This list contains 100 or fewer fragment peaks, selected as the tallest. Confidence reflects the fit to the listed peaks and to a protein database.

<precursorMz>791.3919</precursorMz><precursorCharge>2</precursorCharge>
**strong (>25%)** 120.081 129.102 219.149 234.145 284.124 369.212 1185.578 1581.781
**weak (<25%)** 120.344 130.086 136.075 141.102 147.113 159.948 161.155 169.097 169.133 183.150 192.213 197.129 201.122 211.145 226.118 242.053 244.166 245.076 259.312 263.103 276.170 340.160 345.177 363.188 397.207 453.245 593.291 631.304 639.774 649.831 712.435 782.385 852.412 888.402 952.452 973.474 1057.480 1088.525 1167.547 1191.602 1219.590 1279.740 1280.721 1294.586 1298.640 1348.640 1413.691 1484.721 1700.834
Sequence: (+42.01)-PGSLPLNAEAC(+57.02)WPK (prob. 90%)
Formula: C71H108N18O21S
Calculated mass: 1580.7657 Da
Precursor error: +2.2 ppm
Intensity explained: 59%
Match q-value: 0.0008
From protein: Hydroxymethylglutaryl-CoA synthase, cytoplasmic (HMGCS1, Q01581)
Protein positions: 2-15
Order not fixed by the main ion series: P1-S3, L6-W12
Ions assigned:
129.102,y1-H2O+
130.086,y1-NH3+
147.113,y1+
169.097,a2+
244.166,y2+
284.124,b3+
369.212,a4+
397.207,b4+
593.291,y10++
649.831,y11++
782.385,parent-H2O++
1088.525,y9+
1167.547,y10-H2O+
1185.578,y10+
1298.640,y11+
1581.781,parent+

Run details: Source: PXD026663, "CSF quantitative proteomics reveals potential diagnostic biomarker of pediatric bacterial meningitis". The origin of the sample is Homo sapiens. Recorded for this sample: material: cerebrospinal fluid. Cleavage enzyme: trypsin. MS used: Q Exactive. These are deconvoluted peaks, so an ion of higher charge, the precursor included, can appear at its 1+ m/z.